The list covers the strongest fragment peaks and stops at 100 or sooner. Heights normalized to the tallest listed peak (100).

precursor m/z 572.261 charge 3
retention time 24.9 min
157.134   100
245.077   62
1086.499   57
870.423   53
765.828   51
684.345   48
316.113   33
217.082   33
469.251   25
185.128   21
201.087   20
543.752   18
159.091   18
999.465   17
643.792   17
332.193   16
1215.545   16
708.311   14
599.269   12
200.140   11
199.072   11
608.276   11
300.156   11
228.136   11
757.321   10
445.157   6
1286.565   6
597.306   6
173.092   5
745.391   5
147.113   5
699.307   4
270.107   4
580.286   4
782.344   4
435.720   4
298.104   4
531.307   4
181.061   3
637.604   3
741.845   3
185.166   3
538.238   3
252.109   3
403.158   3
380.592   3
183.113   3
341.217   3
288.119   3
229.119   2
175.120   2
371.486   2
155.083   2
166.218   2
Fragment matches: {"147.11": "y1", "332.19": "y3", "469.25": "y4", "597.31": "y5", "684.35": "y6", "870.42": "y7", "435.72": "y7^2", "999.47": "y8", "1086.50": "y9", "543.75": "y9^2", "1215.55": "y10", "608.28": "y10^2", "1286.57": "y11", "643.79": "y11^2", "708.31": "y12^2", "765.83": "y13^2", "185.13": "b2", "300.16": "b3", "200.14": "y2-H2O", "580.29": "y5-NH3", "599.27": "y10-H2O^2", "699.31": "y12-H2O^2", "757.32": "y13-NH3^2", "157.13": "a2", "173.09": "EA-CO internal", "199.07": "ES-H2O internal", "201.09": "EA internal", "217.08": "ES internal", "229.12": "ID internal", "245.08": "DE internal", "252.11": "HN internal", "270.11": "AES-H2O internal", "288.12": "AES internal", "298.10": "DEA-H2O internal", "316.11": "DEA internal", "445.16": "DEAE internal", "159.09": "immonium W"}
Call: AIDEAESEWSQHNAK, probability 99%
Modifications: none; Monoisotopic mass: 1713.7594 Da; Matched intensity: 93%; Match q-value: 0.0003; Measured neutral mass: 1713.761 Da; Order taken from the database: A1-I2, N13-A14

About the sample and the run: Sample source (organism): Arabidopsis thaliana. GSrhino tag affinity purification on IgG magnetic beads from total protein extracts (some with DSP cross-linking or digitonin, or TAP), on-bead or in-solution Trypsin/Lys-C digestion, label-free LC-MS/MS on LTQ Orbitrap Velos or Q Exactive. Enzyme used for proteolysis: trypsin.